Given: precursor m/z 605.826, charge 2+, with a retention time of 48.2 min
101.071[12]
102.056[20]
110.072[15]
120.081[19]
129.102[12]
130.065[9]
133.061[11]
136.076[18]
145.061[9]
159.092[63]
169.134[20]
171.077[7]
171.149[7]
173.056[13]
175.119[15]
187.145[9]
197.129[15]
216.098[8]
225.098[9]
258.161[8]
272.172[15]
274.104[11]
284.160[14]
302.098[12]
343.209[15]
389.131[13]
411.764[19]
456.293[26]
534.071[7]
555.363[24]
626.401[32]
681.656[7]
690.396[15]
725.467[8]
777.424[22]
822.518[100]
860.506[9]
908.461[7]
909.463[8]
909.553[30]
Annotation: y1 175.119; y2 272.172; y3 343.209; y4 456.293; y5 555.363; y6 626.401; y7 725.467; y8 822.518; y8++ 411.764; y9 909.553; b2 173.056; b3 302.098; b4 389.131; a2 145.061; a3 274.104; internal-PV-CO 169.134; internal-PV 197.129; internal-SPV 284.160; E immonium 102.056
Candidate: N(deam)GESPVAVLAPR
Estimated probability: 98%
PTMs: deamidation on N1
Theoretical neutral mass: 1209.6354 Da
Cleavages seen: 10 of 11
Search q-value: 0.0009
From protein: 2-oxoglutarate oxidoreductase subunit KorA (korA, O53182)
Residues the ladder does not order: N1-G2

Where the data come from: The study covers Homo sapiens and Mycobacterium tuberculosis H37Rv. Sample conditions: material: exhaled breath condensate; extract: total protein, trypsin digest. Peptides were produced with trypsin as the protease. Recorded on Q Exactive HF-X.